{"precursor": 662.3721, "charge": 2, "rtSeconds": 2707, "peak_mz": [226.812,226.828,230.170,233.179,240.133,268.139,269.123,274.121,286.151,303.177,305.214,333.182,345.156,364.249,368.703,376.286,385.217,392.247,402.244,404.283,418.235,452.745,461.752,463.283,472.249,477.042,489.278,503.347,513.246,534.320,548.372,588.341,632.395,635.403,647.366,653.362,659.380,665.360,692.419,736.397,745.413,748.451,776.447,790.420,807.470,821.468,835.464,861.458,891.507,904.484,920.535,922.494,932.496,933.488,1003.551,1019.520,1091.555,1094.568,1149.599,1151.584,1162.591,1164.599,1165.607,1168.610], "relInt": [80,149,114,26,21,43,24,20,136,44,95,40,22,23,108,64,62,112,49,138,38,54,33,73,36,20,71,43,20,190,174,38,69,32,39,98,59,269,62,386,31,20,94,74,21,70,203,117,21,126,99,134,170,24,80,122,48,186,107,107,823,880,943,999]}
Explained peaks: 303.177 [y2], 402.244 [y3], 489.278 [y4], 588.341 [y5], 659.380 [y6], 790.420 [y7], 861.458 [y8], 932.496 [y9], 392.247 [b1], 463.283 [b2], 534.320 [b3], 665.360 [b4], 736.397 [b5], 835.464 [b6], 922.494 [b7], 286.151 [y2-NH3], 385.217 [y3-NH3], 472.249 [y4-NH3], 904.484 [b7-H2O], 1003.551 [b8-H2O], 364.249 [a1], 807.470 [a6], 653.362 [precursor-H2O²⁺], 274.121 [int AAM], 345.156 [int AAMA], 305.214 [whole tag]
Suggested sequence: [+304.2071]-SAAMAVSVQR, 99%
Modified residues: a TMTpro tag on the N-terminus | Monoisotopic mass: 1322.7301 Da | Precursor mass error: -0.3 ppm | Bonds covered: 8 of 9 | Protein match: Glutamate dehydrogenase (Bd0717, Q6MPX2) | Residues: 402-411 | Observed mass: 1322.730 Da | Residues whose order the peaks leave open: Q9-R10

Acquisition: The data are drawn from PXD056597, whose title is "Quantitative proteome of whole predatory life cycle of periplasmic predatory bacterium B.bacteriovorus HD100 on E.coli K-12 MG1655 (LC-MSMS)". Taxonomy: Bdellovibrio bacteriovorus HD100. Recorded for this sample: strain: HD100 and K-12 MG1655; material: cell pellet; genotype: wild type; medium: Ca/HEPES buffer. The sample was digested using trypsin. Spectra were acquired on Orbitrap Fusion Lumos.